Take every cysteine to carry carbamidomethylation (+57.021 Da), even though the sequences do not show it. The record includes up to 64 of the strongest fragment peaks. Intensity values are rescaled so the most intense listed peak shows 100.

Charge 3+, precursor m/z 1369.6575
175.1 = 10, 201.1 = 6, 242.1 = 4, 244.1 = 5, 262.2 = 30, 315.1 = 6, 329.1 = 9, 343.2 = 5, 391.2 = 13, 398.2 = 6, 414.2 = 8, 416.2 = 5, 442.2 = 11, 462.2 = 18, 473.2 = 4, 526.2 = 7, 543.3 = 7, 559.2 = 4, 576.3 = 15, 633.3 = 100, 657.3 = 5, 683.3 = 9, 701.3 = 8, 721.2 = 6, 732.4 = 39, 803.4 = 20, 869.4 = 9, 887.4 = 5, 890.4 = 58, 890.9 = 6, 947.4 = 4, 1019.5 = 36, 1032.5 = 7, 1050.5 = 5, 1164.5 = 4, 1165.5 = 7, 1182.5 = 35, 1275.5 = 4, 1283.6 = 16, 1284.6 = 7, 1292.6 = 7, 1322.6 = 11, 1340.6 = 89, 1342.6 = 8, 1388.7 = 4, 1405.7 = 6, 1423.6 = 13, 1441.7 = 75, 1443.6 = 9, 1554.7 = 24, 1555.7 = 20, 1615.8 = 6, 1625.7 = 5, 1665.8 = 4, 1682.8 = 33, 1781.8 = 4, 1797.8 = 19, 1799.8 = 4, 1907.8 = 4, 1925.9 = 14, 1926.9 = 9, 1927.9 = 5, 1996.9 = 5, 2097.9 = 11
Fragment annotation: no assignments
Hits: no peptide assigned

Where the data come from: Material from Homo sapiens was analysed. Recorded for this sample: material: cells; extract: streptavidin pull-down of biotinylated proteins. Digest: trypsin. Source instrument: Q Exactive HF. Fragment m/z values are accurate only to about 0.5.